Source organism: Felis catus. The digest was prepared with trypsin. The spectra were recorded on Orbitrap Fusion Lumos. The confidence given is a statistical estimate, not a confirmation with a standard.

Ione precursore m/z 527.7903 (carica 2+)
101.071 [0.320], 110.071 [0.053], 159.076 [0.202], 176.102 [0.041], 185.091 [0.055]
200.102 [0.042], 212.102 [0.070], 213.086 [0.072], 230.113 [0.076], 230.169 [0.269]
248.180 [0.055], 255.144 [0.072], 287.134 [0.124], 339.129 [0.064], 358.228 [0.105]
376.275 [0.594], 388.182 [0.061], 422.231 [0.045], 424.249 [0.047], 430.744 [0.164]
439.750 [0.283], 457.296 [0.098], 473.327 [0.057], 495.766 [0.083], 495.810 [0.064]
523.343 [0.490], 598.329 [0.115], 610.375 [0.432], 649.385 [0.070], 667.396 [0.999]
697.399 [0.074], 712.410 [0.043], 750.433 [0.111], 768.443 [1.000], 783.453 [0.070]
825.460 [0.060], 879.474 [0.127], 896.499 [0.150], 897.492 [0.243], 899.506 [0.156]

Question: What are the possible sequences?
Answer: {"SAQTGSFK[TMT6plex]": "99%"}

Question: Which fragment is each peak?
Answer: y5 768.443, y4 667.396, y1 376.275, y2 523.343, y3 610.375, imm. Q 101.071, y6-H2O 2+ 439.750, whole tag 230.169, b2 159.076, y6 896.499, y6-NH3 879.474, b3 287.134, y5-H2O 750.433, int(QT) 230.113, y4-H2O 649.385, int(QT-H2O) 212.102, b4 388.182, int(AQ) 200.102

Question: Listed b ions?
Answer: b2, b3 and b4.

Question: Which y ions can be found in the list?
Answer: y1, y2, y3, y4, y5 and y6.